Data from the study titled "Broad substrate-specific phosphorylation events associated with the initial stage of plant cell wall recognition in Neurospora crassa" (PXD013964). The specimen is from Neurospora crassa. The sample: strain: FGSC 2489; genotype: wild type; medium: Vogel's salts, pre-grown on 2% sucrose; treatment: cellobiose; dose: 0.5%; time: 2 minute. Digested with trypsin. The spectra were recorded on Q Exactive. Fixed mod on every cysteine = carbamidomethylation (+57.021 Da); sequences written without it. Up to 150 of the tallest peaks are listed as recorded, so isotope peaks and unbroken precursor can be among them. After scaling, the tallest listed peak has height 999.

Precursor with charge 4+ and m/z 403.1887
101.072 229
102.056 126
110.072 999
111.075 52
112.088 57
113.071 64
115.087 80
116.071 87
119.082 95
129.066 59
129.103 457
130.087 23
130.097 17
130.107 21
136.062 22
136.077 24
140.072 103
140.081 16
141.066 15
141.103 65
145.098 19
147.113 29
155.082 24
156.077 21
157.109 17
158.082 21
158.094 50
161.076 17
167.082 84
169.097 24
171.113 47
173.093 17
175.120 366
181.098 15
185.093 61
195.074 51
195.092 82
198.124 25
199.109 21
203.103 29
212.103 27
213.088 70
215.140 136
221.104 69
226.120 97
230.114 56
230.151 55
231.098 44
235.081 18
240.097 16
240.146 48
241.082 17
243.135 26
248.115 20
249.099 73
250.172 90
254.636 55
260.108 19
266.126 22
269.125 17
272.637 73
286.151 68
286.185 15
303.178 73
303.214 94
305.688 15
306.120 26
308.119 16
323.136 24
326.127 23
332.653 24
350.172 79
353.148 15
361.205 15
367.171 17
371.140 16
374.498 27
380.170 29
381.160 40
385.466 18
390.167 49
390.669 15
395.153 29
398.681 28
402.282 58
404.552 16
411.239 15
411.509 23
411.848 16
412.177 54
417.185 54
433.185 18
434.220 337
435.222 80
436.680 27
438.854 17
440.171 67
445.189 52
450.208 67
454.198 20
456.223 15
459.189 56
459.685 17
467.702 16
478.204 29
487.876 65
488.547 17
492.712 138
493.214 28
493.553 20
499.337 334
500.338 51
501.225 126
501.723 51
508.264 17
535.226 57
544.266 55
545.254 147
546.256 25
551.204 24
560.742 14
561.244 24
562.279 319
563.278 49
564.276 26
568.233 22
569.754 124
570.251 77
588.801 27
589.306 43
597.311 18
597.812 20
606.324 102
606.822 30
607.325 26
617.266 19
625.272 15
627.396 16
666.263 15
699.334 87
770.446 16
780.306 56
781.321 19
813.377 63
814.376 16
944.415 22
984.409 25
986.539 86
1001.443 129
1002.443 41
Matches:
1. IETQHGMNHQMQR, confident, 99%
Modified residues: none; Elemental formula: C64H104N24O21S2; Precursor mass error: +0.5 ppm; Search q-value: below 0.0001
Peak identities:
y1: 175.120
y2: 303.178
y3: 434.220
y4: 562.279
y5: 699.334
y5^2: 350.172
y6: 813.377
y7: 944.415
y8: 1001.443
y8^2: 501.225
y9^2: 569.754
y9^3: 380.170
b2: 243.135
y1-H2O: 157.109
y1-NH3: 158.094
y2-NH3: 286.151
y3-NH3: 417.185
y4-H2O: 544.266
y4-NH3: 545.254
y8-NH3: 984.409
y8-NH3^2: 492.712
y9-NH3^2: 561.244
y10-NH3^2: 625.272
a2: 215.140
prec-H2O^4: 398.681
internal ET-CO: 203.103
internal TQ-H2O: 212.103
internal ET-H2O: 213.088
internal TQ: 230.114
internal ET: 231.098
internal QM: 260.108
internal QH: 266.126
internal HGM: 326.127
internal TQH: 367.171
internal HGMN: 440.171
imm. Q: 101.072
imm. E: 102.056
imm. H: 110.072
imm. R-NH3: 112.088
imm. H iso1: 111.075
y3 iso1: 435.222
y8-NH3^2 iso1: 493.214
y8^2 iso1: 501.723
y4-NH3 iso1: 546.256
y4 iso1: 563.278
y4 iso2: 564.276
y9^2 iso1: 570.251
y6 iso1: 814.376
y8 iso1: 1002.443